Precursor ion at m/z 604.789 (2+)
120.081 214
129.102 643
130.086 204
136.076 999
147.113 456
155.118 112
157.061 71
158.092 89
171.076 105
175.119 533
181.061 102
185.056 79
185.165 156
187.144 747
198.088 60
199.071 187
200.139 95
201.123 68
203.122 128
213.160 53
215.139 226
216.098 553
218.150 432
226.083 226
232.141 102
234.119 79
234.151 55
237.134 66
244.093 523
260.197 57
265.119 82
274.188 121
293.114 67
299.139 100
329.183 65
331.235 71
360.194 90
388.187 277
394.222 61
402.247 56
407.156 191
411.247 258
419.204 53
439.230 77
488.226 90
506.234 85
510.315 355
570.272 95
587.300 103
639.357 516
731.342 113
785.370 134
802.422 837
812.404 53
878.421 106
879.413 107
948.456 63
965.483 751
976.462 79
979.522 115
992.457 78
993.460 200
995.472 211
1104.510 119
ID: NEYYEVHVR, 99%
Molecular formula: C54H77N15O17; Monoisotopic mass: 1207.5622 Da; Explained intensity: 48%; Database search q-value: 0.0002; Observed mass: 1207.563 Da; Order not shown by the fragments: N1-E2
Interpreted peaks: y1 +R at 175.119, y2 +V at 274.188, y3 +H at 411.247, y4 +V at 510.315, y5 +E at 639.357, y6 +Y at 802.422, y7 +Y at 965.483, b2 +NE at 244.093, b3 +Y at 407.156, y1-NH3 at 158.092, y3-NH3 at 394.222, y7-NH3 at 948.456, b2-H2O at 226.083, a2 at 216.098, int VH at 237.134, int EY-CO at 265.119, int EY at 293.114, immonium Y at 136.076

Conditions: The digestion used trypsin. Acquisition details: instrument Q Exactive HF, fragmentation HCD.